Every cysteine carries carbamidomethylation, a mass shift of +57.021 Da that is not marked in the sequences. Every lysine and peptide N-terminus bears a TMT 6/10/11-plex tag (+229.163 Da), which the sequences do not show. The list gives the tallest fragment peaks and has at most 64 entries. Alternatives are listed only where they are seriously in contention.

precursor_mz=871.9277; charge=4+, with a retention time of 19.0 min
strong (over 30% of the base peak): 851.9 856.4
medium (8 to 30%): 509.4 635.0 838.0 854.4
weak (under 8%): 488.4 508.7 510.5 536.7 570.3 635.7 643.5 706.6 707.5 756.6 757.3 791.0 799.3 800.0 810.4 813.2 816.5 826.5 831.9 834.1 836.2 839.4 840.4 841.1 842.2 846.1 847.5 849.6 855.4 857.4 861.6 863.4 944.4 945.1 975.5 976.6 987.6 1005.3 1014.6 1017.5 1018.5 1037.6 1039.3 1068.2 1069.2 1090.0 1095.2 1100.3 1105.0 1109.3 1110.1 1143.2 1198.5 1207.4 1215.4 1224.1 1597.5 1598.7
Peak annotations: nothing assigned
Match: not identified

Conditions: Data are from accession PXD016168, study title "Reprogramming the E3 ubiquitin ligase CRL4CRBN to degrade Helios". The sample was sourced from Homo sapiens. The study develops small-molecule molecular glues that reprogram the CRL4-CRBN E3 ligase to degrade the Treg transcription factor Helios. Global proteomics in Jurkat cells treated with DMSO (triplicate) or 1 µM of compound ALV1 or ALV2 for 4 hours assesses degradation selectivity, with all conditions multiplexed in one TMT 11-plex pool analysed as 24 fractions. Conditions of this sample: run type: fraction series; strain: Jurkat; material: cells; health: T-cell acute lymphoblastic leukemia cell line; time: 4 hours; tmt channels: vehicle (DMSO) x3, ALV1 1 µM, ALV2 1 µM; fraction: 1. Enzyme used for proteolysis: trypsin. MS instrument: Orbitrap Fusion Lumos | fragmentation: CID. Fragment m/z values are accurate only to about 0.5.